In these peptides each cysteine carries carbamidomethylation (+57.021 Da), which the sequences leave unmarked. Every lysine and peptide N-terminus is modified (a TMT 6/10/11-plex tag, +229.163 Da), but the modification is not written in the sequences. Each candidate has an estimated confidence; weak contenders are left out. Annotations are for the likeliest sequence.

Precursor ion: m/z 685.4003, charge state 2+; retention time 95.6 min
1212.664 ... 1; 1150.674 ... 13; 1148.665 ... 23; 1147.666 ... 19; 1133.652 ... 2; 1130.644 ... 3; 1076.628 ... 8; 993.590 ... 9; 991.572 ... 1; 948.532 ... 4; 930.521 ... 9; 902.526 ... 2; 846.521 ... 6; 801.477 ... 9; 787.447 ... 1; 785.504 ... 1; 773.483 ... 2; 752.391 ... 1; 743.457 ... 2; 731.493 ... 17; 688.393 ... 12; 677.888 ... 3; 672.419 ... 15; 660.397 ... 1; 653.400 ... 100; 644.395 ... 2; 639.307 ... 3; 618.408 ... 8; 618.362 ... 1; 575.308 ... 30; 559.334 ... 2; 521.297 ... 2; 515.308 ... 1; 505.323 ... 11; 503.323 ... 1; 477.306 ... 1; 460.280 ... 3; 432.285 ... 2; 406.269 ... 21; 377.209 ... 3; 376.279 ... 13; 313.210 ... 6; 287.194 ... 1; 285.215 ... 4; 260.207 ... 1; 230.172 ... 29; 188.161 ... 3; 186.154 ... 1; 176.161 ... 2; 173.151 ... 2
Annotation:
- 230.172: cleaved tag
- 376.279: y1
- 377.209: b1
- 460.280: b2-CH4SO
- 505.323: y2
- 575.308: b3-CH4SO
- 618.408: y3
- 639.307: b3
- 653.400: precursor-CH4SO 2+
- 688.393: b4-CH4SO
- 731.493: y4
- 752.391: b4
- 801.477: b5-CH4SO
- 846.521: y5
- 930.521: b6-CH4SO
- 993.590: y6
Call: M(ox)FDLLEK - 99%
Elemental formula: C57[13C]8H106N10[15N]2O17S; Theoretical neutral mass: 1368.7729 Da; Precursor error: +9.6 ppm; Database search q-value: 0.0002; Protein: Uncharacterized protein (Dhaf_4448, B8FVQ1); Location: 5-11; Neutral mass: 1368.786 Da

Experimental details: Sample: Desulfitobacterium hafniense DCB-2. Recorded for this sample: strain: DCB-2; material: cells; extract: OFF-Gel peptide fraction; fraction: 02. For digestion, trypsin was used. Spectra were acquired by HCD fragmentation; the instrument was Orbitrap Fusion Lumos.